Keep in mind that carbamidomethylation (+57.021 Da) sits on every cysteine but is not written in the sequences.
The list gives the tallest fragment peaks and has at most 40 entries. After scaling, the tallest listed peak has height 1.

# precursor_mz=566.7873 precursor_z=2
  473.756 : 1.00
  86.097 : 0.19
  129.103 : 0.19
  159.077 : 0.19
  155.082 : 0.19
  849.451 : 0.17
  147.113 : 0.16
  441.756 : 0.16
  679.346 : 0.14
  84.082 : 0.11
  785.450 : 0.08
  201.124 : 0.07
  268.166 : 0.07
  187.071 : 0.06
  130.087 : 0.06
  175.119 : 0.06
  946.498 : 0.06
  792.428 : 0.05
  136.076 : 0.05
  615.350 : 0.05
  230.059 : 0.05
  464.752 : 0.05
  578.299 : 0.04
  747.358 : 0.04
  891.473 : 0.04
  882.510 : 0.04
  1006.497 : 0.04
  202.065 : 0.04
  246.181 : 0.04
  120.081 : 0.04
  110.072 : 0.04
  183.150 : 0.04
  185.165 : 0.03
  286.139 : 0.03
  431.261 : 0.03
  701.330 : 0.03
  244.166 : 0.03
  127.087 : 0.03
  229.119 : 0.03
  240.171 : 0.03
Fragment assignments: 147.113 y1, 246.181 y2, 431.261 y4, 578.299 y5, 679.346 y6, 792.428 y7, 849.451 y8, 946.498 y9, 473.756 y9(2+), 187.071 b2, 129.103 y1-H2O, 130.087 y1-NH3, 615.350 y6-CH4SO, 785.450 y8-CH4SO, 882.510 y9-CH4SO, 441.756 y9-CH4SO(2+), 464.752 y9-H2O(2+), 159.077 a2, 127.087 internal-PG-CO, 155.082 internal-PG, 268.166 internal-PGL, 84.082 immonium K-NH3, 86.097 immonium L/I
Leading candidate: DAPGLTM[+15.9949]ANVK
Probability correct: 0.99
PTMs: oxidation on M7 | Monoisotopic mass: 1131.5594 Da | Mass error: +0.6 ppm | Intensity explained: 82% | Backbone bonds with an ion: 8 of 10 | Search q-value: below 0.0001 | Source protein: Glucose-6-phosphate/phosphate translocator (GPT, D7FK20) | Location: 140-150 | Organism: Ectocarpus siliculosus

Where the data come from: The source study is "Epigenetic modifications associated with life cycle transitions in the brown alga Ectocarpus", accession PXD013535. The specimen is from Ectocarpus siliculosus. Digest: trypsin. Instrument: Q Exactive HF-X (fragmentation by HCD).